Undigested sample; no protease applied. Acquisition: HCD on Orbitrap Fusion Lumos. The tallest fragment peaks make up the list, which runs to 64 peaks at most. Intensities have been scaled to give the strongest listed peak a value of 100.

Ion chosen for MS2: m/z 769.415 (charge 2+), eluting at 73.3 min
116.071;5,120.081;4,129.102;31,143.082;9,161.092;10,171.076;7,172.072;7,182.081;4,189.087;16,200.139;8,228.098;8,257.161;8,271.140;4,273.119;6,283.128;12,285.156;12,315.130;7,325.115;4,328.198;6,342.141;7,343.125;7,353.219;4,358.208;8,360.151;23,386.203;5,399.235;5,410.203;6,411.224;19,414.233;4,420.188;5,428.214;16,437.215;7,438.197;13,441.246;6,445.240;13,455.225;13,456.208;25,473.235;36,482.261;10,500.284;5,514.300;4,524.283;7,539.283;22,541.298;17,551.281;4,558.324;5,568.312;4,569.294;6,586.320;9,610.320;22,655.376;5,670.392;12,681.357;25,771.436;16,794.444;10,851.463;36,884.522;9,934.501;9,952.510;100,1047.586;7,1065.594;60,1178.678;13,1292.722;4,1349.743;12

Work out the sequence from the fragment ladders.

Neutral precursor mass: 1536.815 Da, from m/z 769.415 at charge 2+.

The y ladder begins at 19.018 (water plus a proton) and is read from the C-terminus:
y1 182.081: +163.063 = Y
y2 283.128: +101.047 = T
y3 411.224: +128.096 = K
y4 482.261: +71.037 = A
y5 539.283: +57.022 = G
y6 610.320: +71.037 = A
y7 681.357: +71.037 = A
y8 794.444: +113.087 = L/I
y9 851.463: +57.019 = G
y10 952.510: +101.047 = T
y11 1065.594: +113.084 = L/I
y12 1178.678: +113.084 = L/I
y13 1292.722: +114.044 = N
y14 1349.743: +57.021 = G
MH+ minus the last y ion: 188.08 = maybe G + M, or S + T; order not shown

b ladder from the N-terminus, baseline proton = 1.007:
b2 189.087: +188.080 = maybe G + M, or S + T; order not shown
b4 360.151: +171.064 = maybe G + N; order not shown
b5 473.235: +113.084 = L/I
b6 586.320: +113.085 = L/I

The steps fix <188.080>GNLLTGLAAGAKTY, where a mass stands for residues that they leave open. L = Leu or Ile.

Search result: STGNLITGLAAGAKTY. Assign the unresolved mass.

ST accounts for the 188.080 gap (calc. 188.080).
The whole peptide comes to 1536.815 Da, against 1536.815 measured.

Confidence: 99%
What each peak is:
y1	182.081
y2	283.128
y3	411.224
y4	482.261
y5	539.283
y6	610.320
y7	681.357
y8	794.444
y9	851.463
y10	952.510
y11	1065.594
y12	1178.678
y13	1292.722
y14	1349.743
b2	189.087
b4	360.151
b5	473.235
b6	586.320
y10-H2O	934.501
y11-H2O	1047.586
b2-H2O	171.076
b3-H2O	228.098
b4-H2O	342.141
b4-NH3	343.125
b5-H2O	455.225
b5-NH3	456.208
b6-H2O	568.312
b6-NH3	569.294
a2	161.092
a5	445.240
a6	558.324
int. AA	143.082
int. GN	172.072
int. AK	200.139
int. GAK	257.161
int. AAGA	271.140
int. TGN	273.119
int. GNL	285.156
int. AGAK	328.198
int. GAKT	358.208
int. TGNL	386.203